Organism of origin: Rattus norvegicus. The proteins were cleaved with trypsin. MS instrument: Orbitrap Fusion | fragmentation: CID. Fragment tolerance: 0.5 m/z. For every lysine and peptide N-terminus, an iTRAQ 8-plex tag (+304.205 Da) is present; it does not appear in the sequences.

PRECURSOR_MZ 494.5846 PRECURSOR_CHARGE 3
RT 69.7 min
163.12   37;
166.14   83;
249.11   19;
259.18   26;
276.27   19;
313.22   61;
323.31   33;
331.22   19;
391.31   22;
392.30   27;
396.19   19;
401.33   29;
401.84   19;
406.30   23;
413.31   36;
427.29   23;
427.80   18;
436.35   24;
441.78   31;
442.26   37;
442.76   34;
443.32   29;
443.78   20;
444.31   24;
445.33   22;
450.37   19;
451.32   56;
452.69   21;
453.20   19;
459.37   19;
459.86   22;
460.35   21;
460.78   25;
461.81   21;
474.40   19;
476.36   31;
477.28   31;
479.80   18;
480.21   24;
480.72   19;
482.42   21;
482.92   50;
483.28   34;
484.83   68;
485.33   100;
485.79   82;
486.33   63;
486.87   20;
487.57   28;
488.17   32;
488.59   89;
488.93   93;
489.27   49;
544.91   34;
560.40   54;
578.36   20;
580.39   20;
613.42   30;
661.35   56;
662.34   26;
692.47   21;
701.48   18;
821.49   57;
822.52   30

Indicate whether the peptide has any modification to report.
No modification to report.

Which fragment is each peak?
[(259.18, "y2-NH3"), (276.27, "y2"), (331.22, "y5++"), (392.30, "b1"), (396.19, "y6++ or y3-NH3"), (413.31, "y3"), (452.69, "y7++ or b5-H2O++"), (488.93, "precursor-H2O+++"), (560.40, "y4"), (578.36, "b2"), (661.35, "y5"), (662.34, "y5 isotope"), (692.47, "b3"), (821.49, "b4"), (822.52, "b4 isotope")]

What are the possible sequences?
SWNETFHTR, secure, 99%

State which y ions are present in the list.
y2, y3, y4 and y5.

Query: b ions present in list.
b1, b2, b3 and b4.

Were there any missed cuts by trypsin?
Missed sites: 0.

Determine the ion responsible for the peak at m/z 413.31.
It is y3 at m/z 413.31: the last 3 residues (HTR), charge 1+.